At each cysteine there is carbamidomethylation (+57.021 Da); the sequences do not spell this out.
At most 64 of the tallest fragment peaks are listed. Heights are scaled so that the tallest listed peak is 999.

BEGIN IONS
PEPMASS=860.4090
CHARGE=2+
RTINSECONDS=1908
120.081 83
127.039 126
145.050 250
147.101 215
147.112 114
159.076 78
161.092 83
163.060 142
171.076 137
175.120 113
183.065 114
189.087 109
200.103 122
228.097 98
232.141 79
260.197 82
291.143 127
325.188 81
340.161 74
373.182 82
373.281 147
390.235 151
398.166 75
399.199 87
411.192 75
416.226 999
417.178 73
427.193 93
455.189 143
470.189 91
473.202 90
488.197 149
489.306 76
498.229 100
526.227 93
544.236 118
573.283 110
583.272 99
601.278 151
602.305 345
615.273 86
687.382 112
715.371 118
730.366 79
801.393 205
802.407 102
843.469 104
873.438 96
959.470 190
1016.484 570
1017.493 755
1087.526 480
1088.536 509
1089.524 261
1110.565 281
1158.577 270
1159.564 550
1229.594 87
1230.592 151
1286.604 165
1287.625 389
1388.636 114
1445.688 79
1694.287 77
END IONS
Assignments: 175.12 = y1 +R, 232.14 = y2 +G, 416.23 = y4 +PS, 602.31 = y5 +W, 730.37 = y6 +Q, 801.39 = y7 +A, 959.47 = y9 +SA, 1016.48 = y10 +G, 1087.53 = y11 +A, 1158.58 = y12 +A, 1229.59 = y13 +A, 1286.60 = y14 +G, 189.09 = b2 +TS, 399.20 = y4-NH3, 171.08 = b2-H2O, 473.20 = b6-H2O, 544.24 = b7-H2O, 615.27 = b8-H2O, 161.09 = a2, 200.10 = internal GAA, 1088.54 = y11 iso1
Likeliest peptide: TSSGTGAAAGSAAQWPSGR (high, 99%)
Modifications: none | Calculated monoisotopic mass: 1718.7972 Da | Explained intensity: 43% | Bond coverage: 13 of 18 | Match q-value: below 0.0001 | Species: Chlamydomonas reinhardtii | Measured neutral mass: 1718.803 Da | Residues whose order the peaks leave open: T1-S2, S3-T5, S11-A12, P16-S17

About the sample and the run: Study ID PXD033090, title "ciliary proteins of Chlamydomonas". Biological source: Chlamydomonas reinhardtii. Sample conditions: strain: 21gr (CC-1690, mt+); genotype: wild type; material: cilia. Protease for the digest: trypsin. These are HCD spectra acquired on Q Exactive HF.